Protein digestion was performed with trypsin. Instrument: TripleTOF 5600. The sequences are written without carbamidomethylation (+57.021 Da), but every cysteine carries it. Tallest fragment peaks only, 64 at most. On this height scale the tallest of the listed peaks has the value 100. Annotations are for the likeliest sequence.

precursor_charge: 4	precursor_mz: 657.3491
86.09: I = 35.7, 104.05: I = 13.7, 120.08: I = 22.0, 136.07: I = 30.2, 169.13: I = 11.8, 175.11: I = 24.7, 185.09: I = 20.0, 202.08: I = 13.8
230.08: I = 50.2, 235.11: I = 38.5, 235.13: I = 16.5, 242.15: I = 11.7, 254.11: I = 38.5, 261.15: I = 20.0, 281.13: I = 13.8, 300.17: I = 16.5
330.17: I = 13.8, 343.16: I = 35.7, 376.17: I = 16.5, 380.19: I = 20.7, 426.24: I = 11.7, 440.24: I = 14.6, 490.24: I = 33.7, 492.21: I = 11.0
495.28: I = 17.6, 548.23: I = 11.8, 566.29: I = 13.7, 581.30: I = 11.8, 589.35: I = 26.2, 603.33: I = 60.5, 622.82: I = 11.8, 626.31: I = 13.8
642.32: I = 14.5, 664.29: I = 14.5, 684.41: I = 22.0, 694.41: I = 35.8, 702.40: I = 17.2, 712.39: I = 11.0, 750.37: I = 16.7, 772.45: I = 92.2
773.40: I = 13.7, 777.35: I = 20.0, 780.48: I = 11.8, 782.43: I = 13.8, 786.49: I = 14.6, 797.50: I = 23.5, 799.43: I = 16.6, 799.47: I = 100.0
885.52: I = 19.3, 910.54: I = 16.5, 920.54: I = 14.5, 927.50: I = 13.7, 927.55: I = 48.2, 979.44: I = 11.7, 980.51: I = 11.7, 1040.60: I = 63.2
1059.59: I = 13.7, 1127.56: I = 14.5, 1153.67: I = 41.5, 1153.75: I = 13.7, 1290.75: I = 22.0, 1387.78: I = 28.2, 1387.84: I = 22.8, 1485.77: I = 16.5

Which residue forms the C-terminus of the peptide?
Arginine (R)

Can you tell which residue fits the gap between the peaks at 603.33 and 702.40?
It works out to 99.07, which fits valine (V) (residue mass 99.07).

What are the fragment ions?
y3 +WER	490.24
y4 +L	603.33
y5 +V	702.40
y6 +P	799.43
y7 +Q	927.50
y8 +L	1040.60
y9 +L	1153.67
y10 +H	1290.75
y11 +P	1387.78
y11++	694.41
b2 +ND	230.08
b3 +I	343.16
b7	777.35
b9 +MA	979.44
y6-NH3	782.43
a2	202.08
int PHLLQ	589.35
immonium L/I	86.09
immonium M	104.05
immonium F	120.08

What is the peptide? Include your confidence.
NDIPSSYMALFPHLLQPVLWER (99%)

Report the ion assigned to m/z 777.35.
m/z 777.35 corresponds to b7, i.e. the first 7 residues (NDIPSSY), charge 1+.

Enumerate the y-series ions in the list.
y3, y4, y5, y6, y7, y8, y9, y10 and y11.

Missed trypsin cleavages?
No missed sites.